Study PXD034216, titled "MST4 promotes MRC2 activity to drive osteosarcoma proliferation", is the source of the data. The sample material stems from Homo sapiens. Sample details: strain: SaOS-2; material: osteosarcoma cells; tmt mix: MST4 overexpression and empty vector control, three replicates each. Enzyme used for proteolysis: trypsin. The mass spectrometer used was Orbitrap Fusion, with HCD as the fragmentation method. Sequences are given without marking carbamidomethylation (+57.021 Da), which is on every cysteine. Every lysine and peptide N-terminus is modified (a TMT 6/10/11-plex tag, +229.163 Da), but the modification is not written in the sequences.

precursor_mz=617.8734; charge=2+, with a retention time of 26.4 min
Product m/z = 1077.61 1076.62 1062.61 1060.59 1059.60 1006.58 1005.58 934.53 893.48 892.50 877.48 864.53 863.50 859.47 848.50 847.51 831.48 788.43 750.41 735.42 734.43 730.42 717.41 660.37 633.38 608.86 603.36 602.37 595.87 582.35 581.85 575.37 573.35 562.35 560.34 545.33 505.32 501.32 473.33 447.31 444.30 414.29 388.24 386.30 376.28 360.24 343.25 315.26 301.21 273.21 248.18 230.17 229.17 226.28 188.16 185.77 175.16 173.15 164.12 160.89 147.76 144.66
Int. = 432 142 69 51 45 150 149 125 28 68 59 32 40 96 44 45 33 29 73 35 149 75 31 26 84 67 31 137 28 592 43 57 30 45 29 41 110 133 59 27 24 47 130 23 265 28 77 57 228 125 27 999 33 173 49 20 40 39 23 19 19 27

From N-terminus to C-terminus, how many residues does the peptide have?
A total of 7 residues.

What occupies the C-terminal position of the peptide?
K (lysine).

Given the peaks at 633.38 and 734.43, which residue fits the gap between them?
The peaks are 101.05 apart, matching threonine (T) with residue mass 101.05.

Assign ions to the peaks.
y1 +K at 376.28 | y2 +E at 505.32 | y3 +Q at 633.38 | y4 +T at 734.43 | y5 +L at 847.51 | y6 +S at 934.53 | b1 +A at 301.21 | b2 +S at 388.24 | b3 +L at 501.32 | b4 +T at 602.37 | b5 +Q at 730.42 | b6 +E at 859.47 | y4-17 at 717.41 | a1 at 273.21 | a2 at 360.24 | a3 at 473.33 | a6 at 831.48 | parent-18^2+ at 608.86 | cleaved tag at 230.17

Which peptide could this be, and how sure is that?
ASLTQEK
Assignment confidence: 99%